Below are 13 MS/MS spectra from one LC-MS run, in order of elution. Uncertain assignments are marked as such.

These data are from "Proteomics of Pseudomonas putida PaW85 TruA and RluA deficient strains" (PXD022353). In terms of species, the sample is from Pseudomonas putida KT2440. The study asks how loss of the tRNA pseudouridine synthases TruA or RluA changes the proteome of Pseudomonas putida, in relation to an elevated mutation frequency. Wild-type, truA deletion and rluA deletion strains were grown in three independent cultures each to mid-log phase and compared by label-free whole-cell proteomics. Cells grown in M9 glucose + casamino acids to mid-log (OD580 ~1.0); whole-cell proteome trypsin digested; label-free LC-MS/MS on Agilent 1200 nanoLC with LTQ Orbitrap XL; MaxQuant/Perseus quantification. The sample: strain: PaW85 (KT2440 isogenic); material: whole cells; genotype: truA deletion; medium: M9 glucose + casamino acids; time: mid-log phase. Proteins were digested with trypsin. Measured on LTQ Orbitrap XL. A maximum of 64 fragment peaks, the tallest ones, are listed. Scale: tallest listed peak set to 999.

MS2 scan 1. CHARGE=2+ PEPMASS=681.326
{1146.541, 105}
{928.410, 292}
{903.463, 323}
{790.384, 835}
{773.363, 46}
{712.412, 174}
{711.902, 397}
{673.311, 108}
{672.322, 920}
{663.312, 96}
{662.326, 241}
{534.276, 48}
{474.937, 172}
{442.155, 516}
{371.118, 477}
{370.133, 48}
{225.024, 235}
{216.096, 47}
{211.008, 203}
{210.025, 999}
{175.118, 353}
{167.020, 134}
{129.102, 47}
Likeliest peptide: QSGDAIQQEMVR (99%)
Fragment assignments: y1 +R (175.118); y4 +EMV (534.276); y5 +Q (662.326); y6 +Q (790.384); y7 +I (903.463); y10 +GDA (1146.541); b2 +QS (216.096); y6-NH3 (773.363); b4-H2O (370.133); b4-NH3 (371.118); b5-NH3 (442.155); precursor-H2O^2 (672.322)

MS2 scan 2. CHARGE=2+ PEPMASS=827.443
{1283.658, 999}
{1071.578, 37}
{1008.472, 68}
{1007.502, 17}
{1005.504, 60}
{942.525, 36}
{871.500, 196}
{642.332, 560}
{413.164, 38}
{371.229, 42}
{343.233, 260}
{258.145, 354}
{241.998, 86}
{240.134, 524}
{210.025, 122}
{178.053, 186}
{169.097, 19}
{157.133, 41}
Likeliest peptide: VSAIPDEAPTELQRK (90%)
Fragment assignments: y7 (871.500); y9 +EA (1071.578); y11 +PD (1283.658); y11^2 (642.332); b3 +VSA (258.145); b4 +I (371.229); b2-H2O (169.097); b3-H2O (240.134); a4 (343.233); int. PDEA (413.164)

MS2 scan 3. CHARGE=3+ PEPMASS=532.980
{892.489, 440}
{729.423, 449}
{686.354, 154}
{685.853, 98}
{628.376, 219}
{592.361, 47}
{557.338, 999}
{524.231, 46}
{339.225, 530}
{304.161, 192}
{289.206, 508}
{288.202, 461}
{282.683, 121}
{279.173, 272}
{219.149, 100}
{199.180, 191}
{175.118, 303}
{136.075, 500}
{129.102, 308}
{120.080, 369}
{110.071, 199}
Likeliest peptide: HKVNILYTAPTAIR (99%)
Fragment assignments: y1 +R (175.118); y2 +I (288.202); y5 +PTA (557.338); y5^2 (279.173); y6 +A (628.376); y7 +T (729.423); y8 +Y (892.489); b5 (592.361); imm H (110.071); imm Y (136.075)

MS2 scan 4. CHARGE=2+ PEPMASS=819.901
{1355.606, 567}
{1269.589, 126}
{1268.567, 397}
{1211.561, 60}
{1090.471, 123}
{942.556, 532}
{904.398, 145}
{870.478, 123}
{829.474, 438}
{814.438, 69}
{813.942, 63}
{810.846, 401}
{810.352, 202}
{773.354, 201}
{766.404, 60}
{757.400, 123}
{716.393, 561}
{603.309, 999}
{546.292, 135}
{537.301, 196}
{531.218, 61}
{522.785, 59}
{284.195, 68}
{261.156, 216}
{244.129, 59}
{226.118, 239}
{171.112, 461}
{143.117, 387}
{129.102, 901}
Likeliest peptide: GILSGGDDSATQYLNK (90%)
Fragment assignments: y2 +NK (261.156); y4 +YL (537.301); y6 +TQ (766.404); y11 (1211.561); y12 +G (1268.567); y13 +S (1355.606); b2 +GI (171.112); b3 +L (284.195); y1-H2O (129.102); y2-NH3 (244.129); a2 (143.117)

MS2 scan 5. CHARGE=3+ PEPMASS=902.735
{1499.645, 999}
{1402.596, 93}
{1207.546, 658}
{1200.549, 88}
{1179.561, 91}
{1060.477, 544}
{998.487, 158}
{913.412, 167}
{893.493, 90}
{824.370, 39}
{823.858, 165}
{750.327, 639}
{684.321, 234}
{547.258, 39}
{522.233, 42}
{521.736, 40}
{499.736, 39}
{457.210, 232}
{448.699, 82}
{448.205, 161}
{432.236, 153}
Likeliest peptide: GSRPDANNTFFPSDSDGSAVHDWAR (90%)
Fragment assignments: y3 +WAR (432.236); y4 +D (547.258); y5 +H (684.321); y9 (998.487); y9^2 (499.736); y11 +SD (1200.549); y13 +SD (1402.596); y14 +P (1499.645); y14^2 (750.327); y15^2 +F (823.858); b9 (913.412); b9^2 (457.210); b10 +F (1060.477); b11 +F (1207.546); b9-H2O^2 (448.205); b9-NH3^2 (448.699); b10-H2O^2 (521.736); b10-NH3^2 (522.233)

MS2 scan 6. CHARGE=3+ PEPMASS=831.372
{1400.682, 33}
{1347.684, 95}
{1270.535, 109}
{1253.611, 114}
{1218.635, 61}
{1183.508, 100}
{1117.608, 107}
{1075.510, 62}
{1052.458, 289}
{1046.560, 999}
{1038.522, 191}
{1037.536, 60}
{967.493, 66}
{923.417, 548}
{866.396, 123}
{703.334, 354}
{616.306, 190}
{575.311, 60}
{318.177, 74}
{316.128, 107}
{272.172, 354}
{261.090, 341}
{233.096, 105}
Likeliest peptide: TPQDKDTAFAFSMEGYSGSAEPR (90%)
Fragment assignments: y2 +PR (272.172); y6 (616.306); y7 +S (703.334); y8 +Y (866.396); y9 +G (923.417); y10 +E (1052.458); y11 +M (1183.508); y12 +S (1270.535); b10 (1075.510); int. ME-CO (233.096); int. ME (261.090)

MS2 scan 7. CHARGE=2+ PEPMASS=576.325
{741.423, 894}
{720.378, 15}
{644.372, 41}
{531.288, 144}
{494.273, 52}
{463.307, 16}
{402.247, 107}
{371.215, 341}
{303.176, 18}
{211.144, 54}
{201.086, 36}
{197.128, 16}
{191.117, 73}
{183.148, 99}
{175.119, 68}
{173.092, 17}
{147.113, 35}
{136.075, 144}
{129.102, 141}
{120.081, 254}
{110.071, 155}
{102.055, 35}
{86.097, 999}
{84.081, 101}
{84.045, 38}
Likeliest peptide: [-17.0265]-QSVLPLEVGAR (99%)
Fragment assignments: y1 +R (175.119); y3 +GA (303.176); y4 +V (402.247); y5 +E (531.288); y6 +L (644.372); y7 +P (741.423); y7^2 (371.215); a1 (84.045); int. LP-CO (183.148); int. LP (211.144); imm L/I (86.097); imm E (102.055)

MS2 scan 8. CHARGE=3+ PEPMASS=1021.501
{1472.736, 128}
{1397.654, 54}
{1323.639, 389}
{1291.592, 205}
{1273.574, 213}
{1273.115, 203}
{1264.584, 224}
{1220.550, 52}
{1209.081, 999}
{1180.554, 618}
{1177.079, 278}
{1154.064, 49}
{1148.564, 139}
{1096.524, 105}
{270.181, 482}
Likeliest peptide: VAVFTQGPAAEAALAAGADRVGMDDLAAEM[+15.9949]K (30%) or VAVFTQGPAAEAALAAGADRVGM[+15.9949]DDLAAEMK (30%)
The fragments leave the site open.
Fragment assignments (first sequence): y22^2 (1096.524); y24^2 +PA (1180.554); y25^2 +G (1209.081); y26^2 +Q (1273.115); y27^2 +T (1323.639); b3 +VAV (270.181); y24-CH4SO^2 (1148.564); y25-CH4SO^2 (1177.079); y26-NH3^2 (1264.584)

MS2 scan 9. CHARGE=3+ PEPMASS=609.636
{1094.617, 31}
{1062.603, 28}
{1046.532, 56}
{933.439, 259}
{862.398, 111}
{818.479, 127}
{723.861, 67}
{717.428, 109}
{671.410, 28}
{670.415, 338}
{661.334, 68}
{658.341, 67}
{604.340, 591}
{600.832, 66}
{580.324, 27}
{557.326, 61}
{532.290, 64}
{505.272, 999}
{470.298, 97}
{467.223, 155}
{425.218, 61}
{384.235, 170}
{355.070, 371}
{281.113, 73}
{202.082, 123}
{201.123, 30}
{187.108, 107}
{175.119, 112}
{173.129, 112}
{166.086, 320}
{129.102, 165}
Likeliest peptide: RDFIESNALSVSNLDF (90%)
Fragment assignments: y1 +F (166.086); y2 +D (281.113); b4 (532.290); b5 +E (661.334); b7 +SN (862.398); b8 +A (933.439); b8^2 (467.223); b9 +L (1046.532)
Probably mixed in: SIKLDLPPFTLVGATTR/3 at m/z 610.36, with y1 (175.119); b2 (201.123); y5 (505.272); b5 (557.326); y6 (604.340); b6 (670.415); y7 (717.428)

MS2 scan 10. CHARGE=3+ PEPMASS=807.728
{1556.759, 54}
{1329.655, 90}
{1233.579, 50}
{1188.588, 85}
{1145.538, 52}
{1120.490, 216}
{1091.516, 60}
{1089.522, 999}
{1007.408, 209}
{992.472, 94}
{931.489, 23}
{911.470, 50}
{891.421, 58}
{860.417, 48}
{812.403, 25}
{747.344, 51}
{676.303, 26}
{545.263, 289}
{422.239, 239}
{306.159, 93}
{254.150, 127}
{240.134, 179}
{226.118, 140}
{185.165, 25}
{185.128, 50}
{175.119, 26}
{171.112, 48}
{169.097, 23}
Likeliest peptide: LAGMEDGFGEILVPTEEVVEMR (90%)
Fragment assignments: y1 +R (175.119); y2 +M (306.159); y7 (891.421); y8 +T (992.472); y9 +P (1089.522); y9^2 (545.263); y10 +V (1188.588); b2 +LA (185.128); b10 (1007.408); b11 +I (1120.490); b12 +L (1233.579); y21-H2O^2 (1145.538)

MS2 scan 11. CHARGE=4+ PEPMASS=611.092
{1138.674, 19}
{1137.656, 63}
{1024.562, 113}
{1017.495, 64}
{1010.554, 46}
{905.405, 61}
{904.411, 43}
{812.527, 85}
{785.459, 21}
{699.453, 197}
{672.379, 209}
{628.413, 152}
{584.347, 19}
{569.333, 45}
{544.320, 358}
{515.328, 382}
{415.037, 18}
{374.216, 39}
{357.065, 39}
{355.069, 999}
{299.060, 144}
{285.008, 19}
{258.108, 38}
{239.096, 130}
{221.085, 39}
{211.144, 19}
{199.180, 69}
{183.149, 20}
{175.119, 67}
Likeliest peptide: LLADRLVADGLVAEGYLQGLQAR (90%)
Fragment assignments: y1 +R (175.119); y3 +QA (374.216); y5 +GL (544.320); y6 +Q (672.379); y7 +L (785.459); b5 (569.333); b10 (1024.562); b11 +L (1137.656); a2 (199.180); int. AEG (258.108)

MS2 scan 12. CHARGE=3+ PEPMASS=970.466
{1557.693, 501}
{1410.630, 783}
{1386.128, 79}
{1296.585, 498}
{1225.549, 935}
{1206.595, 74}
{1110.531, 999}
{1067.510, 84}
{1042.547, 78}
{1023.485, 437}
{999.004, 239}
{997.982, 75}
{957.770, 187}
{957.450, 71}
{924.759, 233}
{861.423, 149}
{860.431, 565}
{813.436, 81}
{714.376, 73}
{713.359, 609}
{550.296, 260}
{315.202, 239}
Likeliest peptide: VKAGADSAITQYFFNADSYFYFVER (90%)
Fragment assignments: y4 (550.296); y5 +Y (713.359); y6 +F (860.431); y7 +Y (1023.485); y8 +S (1110.531); y9 +D (1225.549); y10 +A (1296.585); y11 +N (1410.630); y12 +F (1557.693); b9 (813.436); b11 +TQ (1042.547)

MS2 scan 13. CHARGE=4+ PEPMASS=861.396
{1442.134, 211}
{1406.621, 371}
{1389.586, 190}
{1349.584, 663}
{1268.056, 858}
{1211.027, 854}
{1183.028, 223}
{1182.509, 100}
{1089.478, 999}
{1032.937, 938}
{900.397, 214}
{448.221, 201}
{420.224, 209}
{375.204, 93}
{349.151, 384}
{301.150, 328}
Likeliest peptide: VSNFLALYNGWINEASHHSDEQSGWFFMR (90%)
Fragment assignments: y11 (1389.586); y17^2 (1032.937); y18^2 +I (1089.478); y19^2 +W (1182.509); y20^2 +G (1211.027); y21^2 +N (1268.056); y22^2 +Y (1349.584); b3 +VSN (301.150); b4 +F (448.221); a4 (420.224); int. SNF (349.151); int. NFL (375.204)